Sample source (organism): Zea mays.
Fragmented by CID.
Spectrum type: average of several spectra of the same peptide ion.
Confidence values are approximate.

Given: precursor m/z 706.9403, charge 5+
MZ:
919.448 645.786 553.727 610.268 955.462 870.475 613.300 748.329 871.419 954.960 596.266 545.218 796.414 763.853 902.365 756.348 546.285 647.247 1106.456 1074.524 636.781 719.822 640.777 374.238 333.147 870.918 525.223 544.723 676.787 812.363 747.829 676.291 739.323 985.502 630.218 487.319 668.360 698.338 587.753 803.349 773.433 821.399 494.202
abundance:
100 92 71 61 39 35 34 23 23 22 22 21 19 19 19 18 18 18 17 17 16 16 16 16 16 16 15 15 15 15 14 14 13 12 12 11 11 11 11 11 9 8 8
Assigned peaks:
374.238 → y3 +LNK
487.319 → y4 +I
773.433 → y7 +TNA
1074.524 → y10 +ADD
763.853 → y13²⁺ +WEH
870.918 → y15²⁺ +TI
919.448 → y16²⁺ +P
613.300 → y16³⁺
954.960 → y17²⁺ +A
647.247 → b5
902.365 → b8 +PSA
525.223 → b9²⁺ +F
1106.456 → b10 +G
553.727 → b10²⁺
610.268 → b11²⁺ +L
645.786 → b12²⁺ +A
747.829 → b14²⁺ +FG
630.218 → b5-NH3
544.723 → b10-H2O²⁺
545.218 → b10-NH3²⁺
636.781 → b12-H2O²⁺
739.323 → b14-NH3²⁺
803.349 → b15-NH3²⁺
333.147 → FGQ internal
748.329 → b14²⁺ iso1
871.419 → y15²⁺ iso1
955.462 → y17²⁺ iso1
First choice: QEHHDPSAFGLAFGQAPTIWEHADDTNAILNK (90%)
PTMs: none | Molecular formula: C157H228N44O50 | Calculated monoisotopic mass: 3529.6651 Da | Share of listed intensity explained: 75% | Residues whose order the peaks leave open: Q1-D5, P6-A8, F13-G14, T18-I19, W20-H22, A23-D25, T26-A28, L30-K32